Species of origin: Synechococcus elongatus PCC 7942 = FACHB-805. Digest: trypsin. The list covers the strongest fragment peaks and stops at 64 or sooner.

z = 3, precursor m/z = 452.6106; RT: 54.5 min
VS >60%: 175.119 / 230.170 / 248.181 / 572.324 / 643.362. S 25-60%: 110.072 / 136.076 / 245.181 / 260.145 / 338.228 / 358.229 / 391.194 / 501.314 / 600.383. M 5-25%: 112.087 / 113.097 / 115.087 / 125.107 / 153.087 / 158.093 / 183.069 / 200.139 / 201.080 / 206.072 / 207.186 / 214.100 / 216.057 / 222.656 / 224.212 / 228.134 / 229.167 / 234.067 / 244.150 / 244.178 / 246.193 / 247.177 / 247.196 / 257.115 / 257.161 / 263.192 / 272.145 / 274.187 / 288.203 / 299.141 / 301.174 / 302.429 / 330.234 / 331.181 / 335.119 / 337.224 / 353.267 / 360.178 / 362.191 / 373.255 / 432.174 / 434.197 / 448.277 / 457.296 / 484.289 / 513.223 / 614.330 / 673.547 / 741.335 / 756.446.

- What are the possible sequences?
  (+229.16)-QVDAIVQVVR
Conf.: 0.99

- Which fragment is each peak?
  112.087  immonium R-NH3
158.093  y(1)-NH3
175.119  y(1)
230.170  intact tag
257.161  y(2)-NH3
274.187  y(2)
330.234  a(1)
358.229  b(1)
373.255  y(3)
457.296  b(2)
484.289  y(4)-NH3
501.314  y(4)
572.324  b(3)
600.383  y(5)
643.362  b(4)
756.446  b(5)